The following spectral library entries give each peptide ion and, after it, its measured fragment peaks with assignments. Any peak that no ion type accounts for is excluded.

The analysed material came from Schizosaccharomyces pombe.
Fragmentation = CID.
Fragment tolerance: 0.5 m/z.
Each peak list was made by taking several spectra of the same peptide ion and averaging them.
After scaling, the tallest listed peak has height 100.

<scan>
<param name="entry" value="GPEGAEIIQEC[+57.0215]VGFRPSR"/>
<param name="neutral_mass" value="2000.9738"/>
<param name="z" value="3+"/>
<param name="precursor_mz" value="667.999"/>
<mz_values>284.10 489.80 541.10 554.50 618.50 654.40 655.60 675.00 731.80 767.40 796.10 831.70 860.20 895.40 924.70</mz_values>
<intensity_values>7 11 6 15 36 17 9 9 48 6 85 34 100 7 55</intensity_values>
<label>"b(3)" "y(8)(2+)" "b(6)" "y(9)(2+)" "y(10)(2+)" "b(7)" "b(7) iso1" "y(11)(2+)" "y(12)(2+)" "b(8)" "y(13)(2+)" "y(14)(2+)" "y(15)(2+)" "b(9)" "y(16)(2+)"</label>
</scan>
ID confidence: 99%